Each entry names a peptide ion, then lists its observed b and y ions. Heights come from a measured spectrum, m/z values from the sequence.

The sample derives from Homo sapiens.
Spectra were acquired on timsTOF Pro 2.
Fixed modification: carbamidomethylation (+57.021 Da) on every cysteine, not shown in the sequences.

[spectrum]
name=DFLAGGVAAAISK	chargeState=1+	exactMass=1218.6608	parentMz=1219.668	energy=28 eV
1. 716.430	51 y8
2. 731.372	100 b8
3. 773.452	44 y9
4. 873.446	52 b10
5. 1104.641	51 y12

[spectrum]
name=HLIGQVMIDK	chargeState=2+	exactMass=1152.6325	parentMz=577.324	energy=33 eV
1. 251.150	43 b2
2. 262.140	81 y2
3. 364.234	37 b3
4. 375.224	35 y3
5. 421.256	55 b4
6. 506.264	30 y4
7. 549.314	46 b5
8. 605.333	28 y5
9. 648.383	100 b6
10. 779.423	36 b7
11. 790.413	31 y7
12. 892.507	18 b8
13. 903.497	48 y8
14. 1016.581	36 y9

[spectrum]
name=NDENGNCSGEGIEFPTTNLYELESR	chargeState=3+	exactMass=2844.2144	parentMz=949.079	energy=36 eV
1. 644.227	41 b6
2. 661.833	100 y11 2+
3. 735.367	77 y12 2+
4. 796.384	67 y6
5. 909.468	28 y7
6. 1077.354	55 b10
7. 1101.505	20 y19 2+
8. 1322.659	14 y11
9. 1376.502	27 b13
10. 1598.770	24 y13

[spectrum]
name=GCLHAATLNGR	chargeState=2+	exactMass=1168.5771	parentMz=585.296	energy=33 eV
1. 459.267	45 y4
2. 468.202	33 b4
3. 539.240	48 b5
4. 560.315	47 y5
5. 610.277	29 b6
6. 631.352	86 y6
7. 702.389	100 y7
8. 839.448	37 y8
9. 952.532	30 y9

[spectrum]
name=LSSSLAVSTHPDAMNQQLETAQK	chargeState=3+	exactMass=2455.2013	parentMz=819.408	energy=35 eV
1. 345.195	46 y6 2+
2. 375.187	51 b4
3. 447.256	44 y4
4. 473.254	79 y8 2+
5. 530.275	67 y9 2+
6. 559.309	50 b6
7. 576.299	50 y5
8. 658.377	37 b7
9. 689.383	100 y6
10. 745.409	26 b8
11. 805.883	54 y14 2+
12. 820.391	83 b16 2+
13. 856.407	22 y15 2+
14. 899.923	73 y16 2+
15. 945.500	19 y8
16. 949.457	67 y17 2+
17. 984.976	46 y18 2+
18. 1041.518	40 y19 2+
19. 1059.543	12 y9
20. 1085.034	47 y20 2+
21. 1128.550	21 y21 2+
22. 1172.066	40 y22 2+
23. 1190.583	36 y10
24. 1473.700	15 y13

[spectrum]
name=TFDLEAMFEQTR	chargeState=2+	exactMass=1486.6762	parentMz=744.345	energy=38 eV
1. 249.123	63 b2
2. 364.150	36 b3
3. 404.225	30 y3
4. 533.268	40 y4
5. 677.314	39 b6
6. 680.336	28 y5
7. 811.377	100 y6
8. 882.414	37 y7
9. 1011.456	41 y8
10. 1124.541	35 y9
11. 1239.567	32 y10

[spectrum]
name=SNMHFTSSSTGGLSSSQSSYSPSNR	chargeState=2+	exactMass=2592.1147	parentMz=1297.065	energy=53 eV
1. 473.247	100 y4
2. 560.279	77 y5
3. 617.250	53 b5
4. 718.298	25 b6
5. 810.374	8 y7
6. 897.406	87 y8
7. 1025.465	37 y9
8. 1286.561	44 y12
9. 1307.568	65 b13
10. 1456.666	10 y14
11. 1513.688	44 y15

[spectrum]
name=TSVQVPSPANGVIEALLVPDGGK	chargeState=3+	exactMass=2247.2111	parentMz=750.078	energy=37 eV
1. 261.156	36 y3
2. 416.214	41 b4
3. 473.235	100 y5
4. 515.282	51 b5
5. 572.304	45 y6
6. 685.388	52 y7
7. 699.367	40 b7
8. 775.433	28 y16 2+
9. 798.472	59 y8
10. 867.457	44 b9
11. 869.509	12 y9
12. 981.500	39 b10
13. 998.552	21 y10
14. 1038.521	20 b11
15. 1111.636	12 y11

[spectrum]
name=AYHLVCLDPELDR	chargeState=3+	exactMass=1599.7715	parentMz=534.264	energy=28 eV
1. 290.146	35 y2
2. 372.167	33 b3
3. 372.679	63 b6 2+
4. 372.680	20 y6 2+
5. 403.230	62 y3
6. 485.251	39 b4
7. 532.273	38 y4
8. 584.319	52 b5
9. 629.325	100 y5
10. 744.350	35 b6
11. 744.352	83 y6
12. 857.434	22 b7
13. 857.436	21 y7
14. 972.461	5 b8

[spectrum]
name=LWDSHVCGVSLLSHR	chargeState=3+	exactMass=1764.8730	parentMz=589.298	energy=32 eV
1. 300.171	38 b2
2. 312.178	16 y2
3. 320.148	13 b5 2+
4. 399.210	100 y3
5. 415.198	26 b3
6. 449.697	39 b7 2+
7. 478.208	22 b8 2+
8. 512.294	53 y4
9. 564.303	28 y10 2+
10. 571.258	10 b10 2+
11. 625.378	14 y5
12. 632.833	23 y11 2+
13. 639.289	25 b5
14. 676.349	19 y12 2+
15. 712.410	100 y6
16. 727.858	29 b13 2+
17. 733.862	46 y13 2+
18. 738.357	17 b6
19. 811.478	25 y7
20. 826.902	39 y14 2+
21. 868.500	41 y8
22. 898.388	20 b7
23. 955.409	64 b8
24. 1028.531	57 y9
25. 1054.477	8 b9
26. 1127.599	13 y10
27. 1141.510	10 b10
28. 1254.594	26 b11
29. 1367.678	7 b12

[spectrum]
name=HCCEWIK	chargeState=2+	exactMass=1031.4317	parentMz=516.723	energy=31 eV
1. 298.097	94 b2
2. 458.127	63 b3
3. 575.319	63 y4
4. 587.170	100 b4
5. 735.349	38 y5
6. 773.249	29 b5
7. 886.333	50 b6
8. 895.380	95 y6

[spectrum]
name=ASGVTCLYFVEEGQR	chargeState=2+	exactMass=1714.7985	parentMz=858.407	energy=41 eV
1. 360.199	83 y3
2. 416.214	59 b5
3. 489.242	92 y4
4. 576.245	63 b6
5. 618.284	27 y5
6. 689.329	73 b7
7. 717.353	62 y6
8. 852.392	58 b8
9. 864.421	79 y7
10. 1027.484	36 y8
11. 1140.568	62 y9
12. 1300.599	100 y10
13. 1401.647	68 y11

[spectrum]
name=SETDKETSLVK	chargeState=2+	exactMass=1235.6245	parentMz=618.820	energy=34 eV
1. 359.265	21 y3
2. 433.157	22 b4
3. 446.297	31 y4
4. 547.345	42 y5
5. 561.251	43 b5
6. 676.388	52 y6
7. 690.294	50 b6
8. 791.342	38 b7
9. 804.483	63 y7
10. 878.374	46 b8
11. 919.509	100 y8
12. 991.458	17 b9
13. 1020.557	44 y9
14. 1090.526	25 b10

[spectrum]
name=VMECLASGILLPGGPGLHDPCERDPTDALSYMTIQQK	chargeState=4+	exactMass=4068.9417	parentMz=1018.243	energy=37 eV
1. 516.314	99 y4
2. 520.189	72 b4
3. 617.362	79 y5
4. 633.273	100 b5
5. 704.311	30 b6
6. 748.402	64 y6
7. 791.343	75 b7
8. 848.364	70 b8
9. 961.448	21 b9
10. 1074.532	49 b10
11. 1077.004	96 y18 2+
12. 1187.616	79 b11
13. 1203.047	63 y20 2+
14. 1442.174	79 y26 2+